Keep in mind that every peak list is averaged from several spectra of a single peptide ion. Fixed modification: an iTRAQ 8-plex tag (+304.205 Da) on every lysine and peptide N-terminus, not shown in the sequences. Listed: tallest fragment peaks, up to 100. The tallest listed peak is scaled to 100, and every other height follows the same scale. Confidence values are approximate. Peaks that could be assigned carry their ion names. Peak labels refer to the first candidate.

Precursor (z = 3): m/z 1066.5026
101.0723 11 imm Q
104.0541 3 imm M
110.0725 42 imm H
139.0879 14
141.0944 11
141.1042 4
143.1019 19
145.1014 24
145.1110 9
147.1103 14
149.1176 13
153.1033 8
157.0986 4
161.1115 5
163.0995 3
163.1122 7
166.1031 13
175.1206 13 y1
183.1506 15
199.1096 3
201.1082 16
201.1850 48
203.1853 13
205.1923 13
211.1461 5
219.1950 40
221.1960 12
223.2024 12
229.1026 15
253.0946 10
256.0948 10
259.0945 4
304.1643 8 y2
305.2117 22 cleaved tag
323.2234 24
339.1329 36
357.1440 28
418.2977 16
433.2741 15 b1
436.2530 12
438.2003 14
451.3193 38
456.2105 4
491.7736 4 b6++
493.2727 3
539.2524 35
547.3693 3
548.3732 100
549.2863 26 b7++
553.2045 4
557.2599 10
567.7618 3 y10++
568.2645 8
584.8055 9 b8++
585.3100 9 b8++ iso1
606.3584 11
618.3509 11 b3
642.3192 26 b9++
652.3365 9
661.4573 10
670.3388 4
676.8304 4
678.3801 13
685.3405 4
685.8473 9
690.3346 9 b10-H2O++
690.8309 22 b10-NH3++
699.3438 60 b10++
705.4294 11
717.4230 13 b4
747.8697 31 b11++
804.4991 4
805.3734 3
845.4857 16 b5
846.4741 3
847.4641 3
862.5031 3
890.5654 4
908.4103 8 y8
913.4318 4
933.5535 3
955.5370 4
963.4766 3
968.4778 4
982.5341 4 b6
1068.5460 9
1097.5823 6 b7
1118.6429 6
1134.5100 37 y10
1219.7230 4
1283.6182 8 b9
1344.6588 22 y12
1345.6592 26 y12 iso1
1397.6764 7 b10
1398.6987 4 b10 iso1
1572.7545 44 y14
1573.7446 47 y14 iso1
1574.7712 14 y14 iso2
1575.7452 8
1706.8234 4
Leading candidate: QANVQHDADNPMPMPIPEGAFAEEER, probability 0.99
Modified residues: only the fixed ones; Calculated monoisotopic mass: 3196.4861 Da; Order taken from the database: A2-N3, P13-M14, P15-I16, P17-E18, G19-E24

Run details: Source species: Escherichia coli. Fragmentation = HCD.